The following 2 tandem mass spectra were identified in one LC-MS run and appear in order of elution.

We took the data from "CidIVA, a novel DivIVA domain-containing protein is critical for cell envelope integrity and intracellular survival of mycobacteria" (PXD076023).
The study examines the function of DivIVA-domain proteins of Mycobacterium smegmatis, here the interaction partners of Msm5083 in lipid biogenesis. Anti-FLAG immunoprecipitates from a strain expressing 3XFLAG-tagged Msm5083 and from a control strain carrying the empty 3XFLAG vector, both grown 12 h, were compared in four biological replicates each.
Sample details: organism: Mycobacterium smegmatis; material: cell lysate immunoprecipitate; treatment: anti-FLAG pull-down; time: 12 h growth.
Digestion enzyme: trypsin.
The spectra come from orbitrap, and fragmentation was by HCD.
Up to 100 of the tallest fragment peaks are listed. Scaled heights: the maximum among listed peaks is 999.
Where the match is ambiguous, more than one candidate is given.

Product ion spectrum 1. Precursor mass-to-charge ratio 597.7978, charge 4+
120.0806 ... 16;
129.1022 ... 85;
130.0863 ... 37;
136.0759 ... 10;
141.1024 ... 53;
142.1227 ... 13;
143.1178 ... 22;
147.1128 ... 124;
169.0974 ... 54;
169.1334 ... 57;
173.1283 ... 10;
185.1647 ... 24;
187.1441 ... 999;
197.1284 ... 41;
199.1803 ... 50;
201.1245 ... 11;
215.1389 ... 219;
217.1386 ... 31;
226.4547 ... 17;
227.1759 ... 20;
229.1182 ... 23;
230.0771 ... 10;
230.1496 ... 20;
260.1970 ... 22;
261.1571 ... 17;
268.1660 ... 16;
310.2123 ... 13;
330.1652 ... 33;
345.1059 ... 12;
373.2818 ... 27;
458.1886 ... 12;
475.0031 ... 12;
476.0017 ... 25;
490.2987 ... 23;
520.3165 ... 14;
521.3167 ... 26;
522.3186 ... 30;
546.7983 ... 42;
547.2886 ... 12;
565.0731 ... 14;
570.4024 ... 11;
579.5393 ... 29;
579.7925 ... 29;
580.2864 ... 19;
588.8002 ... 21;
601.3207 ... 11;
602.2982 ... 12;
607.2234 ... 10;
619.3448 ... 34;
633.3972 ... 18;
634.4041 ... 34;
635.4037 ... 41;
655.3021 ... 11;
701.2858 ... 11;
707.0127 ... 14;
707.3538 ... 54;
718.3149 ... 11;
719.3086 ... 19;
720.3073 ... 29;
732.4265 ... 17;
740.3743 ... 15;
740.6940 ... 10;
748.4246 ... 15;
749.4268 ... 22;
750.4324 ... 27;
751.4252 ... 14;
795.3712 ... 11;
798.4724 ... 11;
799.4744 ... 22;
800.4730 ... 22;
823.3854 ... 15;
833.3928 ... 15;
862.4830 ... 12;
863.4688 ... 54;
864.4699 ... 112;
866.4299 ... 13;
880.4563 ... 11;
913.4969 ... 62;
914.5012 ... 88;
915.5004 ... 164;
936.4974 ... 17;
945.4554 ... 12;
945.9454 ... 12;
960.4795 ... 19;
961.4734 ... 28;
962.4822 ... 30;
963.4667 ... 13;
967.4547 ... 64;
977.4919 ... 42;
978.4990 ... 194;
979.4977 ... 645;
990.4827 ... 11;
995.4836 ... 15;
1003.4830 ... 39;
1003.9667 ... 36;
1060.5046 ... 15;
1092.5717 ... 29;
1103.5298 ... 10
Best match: QVPHPQYQPQAHDNDLM(ox)LLK
Match confidence: 90%
Alternatives: none
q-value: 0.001
Neutral mass: 2387.162 Da
Order not shown by the fragments: Q1-Q10, A11-H12, D13-N14
Identified fragments:
147.11,y(1)
260.20,y(2)
373.28,y(3)
187.14,y(3)^2
520.32,y(4)
633.40,y(5)
748.42,y(6)
977.49,y(8)
602.30,b(10)^2
129.10,y(1)-H2O
130.09,y(1)-NH3
798.47,y(7)-CH4SO
913.50,y(8)-CH4SO
833.39,b(7)-NH3
960.48,b(8)-H2O
345.11,internal DND
458.19,internal DNDL
136.08,immonium Y

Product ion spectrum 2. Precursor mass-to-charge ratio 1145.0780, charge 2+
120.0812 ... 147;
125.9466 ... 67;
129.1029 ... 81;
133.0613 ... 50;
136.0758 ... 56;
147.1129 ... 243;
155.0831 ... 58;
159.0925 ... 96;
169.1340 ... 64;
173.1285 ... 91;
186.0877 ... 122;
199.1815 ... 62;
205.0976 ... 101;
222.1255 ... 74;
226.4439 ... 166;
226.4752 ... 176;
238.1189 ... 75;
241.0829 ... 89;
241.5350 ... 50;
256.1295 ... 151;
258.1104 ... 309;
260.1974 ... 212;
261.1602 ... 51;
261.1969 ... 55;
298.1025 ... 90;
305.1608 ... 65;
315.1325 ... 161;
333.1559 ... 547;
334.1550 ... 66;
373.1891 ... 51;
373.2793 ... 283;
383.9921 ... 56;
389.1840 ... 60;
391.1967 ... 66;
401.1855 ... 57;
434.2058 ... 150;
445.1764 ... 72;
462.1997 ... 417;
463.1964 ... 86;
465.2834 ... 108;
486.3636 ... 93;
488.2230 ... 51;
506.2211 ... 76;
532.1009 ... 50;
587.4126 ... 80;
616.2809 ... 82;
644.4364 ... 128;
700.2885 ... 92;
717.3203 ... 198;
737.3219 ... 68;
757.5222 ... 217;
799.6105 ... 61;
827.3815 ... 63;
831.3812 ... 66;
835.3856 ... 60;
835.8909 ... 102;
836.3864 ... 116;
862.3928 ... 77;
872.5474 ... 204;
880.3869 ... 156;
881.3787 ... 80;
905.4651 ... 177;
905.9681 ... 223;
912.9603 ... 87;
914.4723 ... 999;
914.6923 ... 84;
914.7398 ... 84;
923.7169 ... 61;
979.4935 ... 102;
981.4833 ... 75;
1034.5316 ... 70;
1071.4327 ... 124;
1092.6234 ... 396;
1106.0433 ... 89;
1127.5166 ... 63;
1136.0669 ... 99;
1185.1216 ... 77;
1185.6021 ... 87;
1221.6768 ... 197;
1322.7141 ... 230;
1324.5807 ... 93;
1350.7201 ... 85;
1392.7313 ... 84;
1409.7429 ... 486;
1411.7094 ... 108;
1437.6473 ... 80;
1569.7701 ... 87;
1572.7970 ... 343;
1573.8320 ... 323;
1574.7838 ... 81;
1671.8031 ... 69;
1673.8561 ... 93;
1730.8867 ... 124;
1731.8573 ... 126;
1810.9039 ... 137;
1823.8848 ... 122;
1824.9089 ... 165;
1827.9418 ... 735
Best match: FGQEPGTYSTEGYDLGTILLK
Match confidence: 90%
Alternatives: none
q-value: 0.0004
Neutral mass: 2288.141 Da
Order not shown by the fragments: F1-G2, G12-Y13
Identified fragments:
147.11,y(1)
260.20,y(2)
373.28,y(3)
486.36,y(4)
587.41,y(5)
644.44,y(6)
757.52,y(7)
872.55,y(8)
1092.62,y(10)
1221.68,y(11)
1322.71,y(12)
1409.74,y(13)
1572.80,y(14)
1673.86,y(15)
1730.89,y(16)
1827.94,y(17)
914.47,y(17)^2
205.10,b(2)
333.16,b(3)
462.20,b(4)
616.28,b(6)
717.32,b(7)
880.39,b(8)
129.10,y(1)-H2O
1392.73,y(13)-NH3
1810.90,y(17)-NH3
905.47,y(17)-H2O^2
905.97,y(17)-NH3^2
445.18,b(4)-NH3
700.29,b(7)-NH3
305.16,a(3)
434.21,a(4)
1136.07,parent-H2O^2
155.08,internal PG
186.09,internal GQ
238.12,internal PGT-H2O
256.13,internal PGT
258.11,internal QE
315.13,internal GQE
506.22,internal PGTYS
120.08,immonium F
136.08,immonium Y